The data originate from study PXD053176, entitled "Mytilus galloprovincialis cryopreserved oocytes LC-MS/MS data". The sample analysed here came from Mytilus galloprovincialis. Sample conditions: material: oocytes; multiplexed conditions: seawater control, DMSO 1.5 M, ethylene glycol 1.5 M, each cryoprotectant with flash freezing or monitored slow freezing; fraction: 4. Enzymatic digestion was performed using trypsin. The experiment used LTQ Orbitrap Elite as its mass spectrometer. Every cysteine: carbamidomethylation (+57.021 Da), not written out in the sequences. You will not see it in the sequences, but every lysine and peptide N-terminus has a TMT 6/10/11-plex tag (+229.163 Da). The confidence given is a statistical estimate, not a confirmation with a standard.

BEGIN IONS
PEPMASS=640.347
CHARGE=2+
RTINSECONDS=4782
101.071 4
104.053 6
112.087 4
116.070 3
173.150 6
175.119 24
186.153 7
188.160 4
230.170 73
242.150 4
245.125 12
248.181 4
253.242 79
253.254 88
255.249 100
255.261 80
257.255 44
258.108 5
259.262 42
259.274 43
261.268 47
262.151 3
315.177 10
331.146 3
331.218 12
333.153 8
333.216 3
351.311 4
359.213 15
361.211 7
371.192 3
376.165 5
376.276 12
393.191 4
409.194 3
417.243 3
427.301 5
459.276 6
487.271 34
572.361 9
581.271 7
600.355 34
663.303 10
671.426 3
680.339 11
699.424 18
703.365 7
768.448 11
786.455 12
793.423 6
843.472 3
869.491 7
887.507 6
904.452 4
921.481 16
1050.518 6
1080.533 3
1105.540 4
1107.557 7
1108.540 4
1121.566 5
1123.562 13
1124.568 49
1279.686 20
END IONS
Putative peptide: EQIVSTMSR
Match probability: 0.99
Modified residues: only the fixed ones
Chemical formula: C50[13C]4H95N14[15N]O18S
Theoretical neutral mass: 1278.6805 Da
Cleavages seen: 8 of 8
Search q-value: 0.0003
Organism: Mytilus galloprovincialis
Measured neutral mass: 1278.679 Da
Ions assigned:
y1: 175.119
y2: 262.151
y3: 393.191
y5: 581.271
y6: 680.339
y7: 793.423
y8: 921.481
b1: 359.213
b2: 487.271
b3: 600.355
b4: 699.424
b5: 786.455
b6: 887.507
y2-NH3: 245.125
y3-NH3: 376.165
y8-NH3: 904.452
b5-H2O: 768.448
b6-H2O: 869.491
a1: 331.218
a2: 459.276
a3: 572.361
a4: 671.426
p: 1279.686
immonium Q: 101.071
immonium M: 104.053
immonium R-NH3: 112.087
intact tag: 230.170